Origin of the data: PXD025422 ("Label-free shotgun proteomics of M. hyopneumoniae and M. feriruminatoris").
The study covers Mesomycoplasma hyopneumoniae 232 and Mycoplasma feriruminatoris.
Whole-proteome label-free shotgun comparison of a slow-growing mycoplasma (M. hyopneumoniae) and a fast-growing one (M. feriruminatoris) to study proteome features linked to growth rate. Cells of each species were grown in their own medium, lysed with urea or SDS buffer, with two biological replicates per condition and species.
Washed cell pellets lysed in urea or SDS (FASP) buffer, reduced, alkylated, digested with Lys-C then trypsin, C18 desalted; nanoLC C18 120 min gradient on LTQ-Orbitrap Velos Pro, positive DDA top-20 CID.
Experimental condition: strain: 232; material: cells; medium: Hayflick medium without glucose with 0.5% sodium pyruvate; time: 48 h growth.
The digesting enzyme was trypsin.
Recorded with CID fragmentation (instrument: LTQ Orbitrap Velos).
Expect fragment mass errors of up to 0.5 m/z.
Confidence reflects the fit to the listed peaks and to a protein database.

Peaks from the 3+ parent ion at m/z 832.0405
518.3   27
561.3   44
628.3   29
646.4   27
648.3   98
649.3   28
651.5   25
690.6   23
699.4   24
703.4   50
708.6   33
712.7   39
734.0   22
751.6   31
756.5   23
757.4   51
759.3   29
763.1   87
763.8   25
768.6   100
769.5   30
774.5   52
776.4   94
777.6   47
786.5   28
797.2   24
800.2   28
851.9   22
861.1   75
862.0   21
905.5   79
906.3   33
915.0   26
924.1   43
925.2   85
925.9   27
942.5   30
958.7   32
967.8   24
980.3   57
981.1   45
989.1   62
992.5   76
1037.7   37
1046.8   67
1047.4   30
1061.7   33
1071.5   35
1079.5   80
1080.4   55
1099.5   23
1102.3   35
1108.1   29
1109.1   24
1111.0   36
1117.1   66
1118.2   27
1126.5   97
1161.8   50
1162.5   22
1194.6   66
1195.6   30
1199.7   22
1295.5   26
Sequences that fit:
* ATTEN(deam)QKPAEQTDSSEQSSTEPK	strong, 90%
* ATTENQ(deam)KPAEQTDSSEQSSTEPK	very weak, 5%
Localization is not certain.
Modified residues: deamidation on N5 | Chemical formula: C99H160N28O47 | Theoretical neutral mass: 2493.0991 Da | Error: +0.2 ppm | Bond coverage: 17 of 22 | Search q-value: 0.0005 | Protein match: Surface lipoprotein (p65, Q5ZZN0) | Protein positions: 603-625 | Precursor neutral mass: 2493.100 Da | Order taken from the database: A1-T2, P8-A9, S19-T20, E21-K23
Interpreted peaks for the first candidate: b(5) = 518.3, y(5) = 561.3, b(6)-18 = 628.3, b(6) = 646.4, y(6) or y(12)(2+) = 648.3, b(13)-18(2+) = 699.4, b(13)(2+) = 708.6, y(13)(2+) = 712.7, b(7) = 774.5, y(7) = 776.4, b(15)-18(2+) = 786.5, y(16)-18(2+) or b(16)-17(2+) = 851.9, y(16)(2+) = 861.1, y(8) = 905.5, y(8) 13C = 906.3, b(17)-18(2+) = 915.0, b(17)(2+) = 924.1, y(17)(2+) = 925.2, b(9) = 942.5, b(18)(2+) = 967.8, y(18)(2+) = 989.1, y(9) = 992.5, y(19)(2+) = 1046.8, b(20)(2+) = 1061.7, b(10) = 1071.5, y(10) = 1079.5, y(10) 13C = 1080.4, y(20)(2+) = 1111.0, y(21)(2+) = 1161.8, y(11) = 1194.6, y(11) 13C = 1195.6, b(11) = 1199.7, y(12) = 1295.5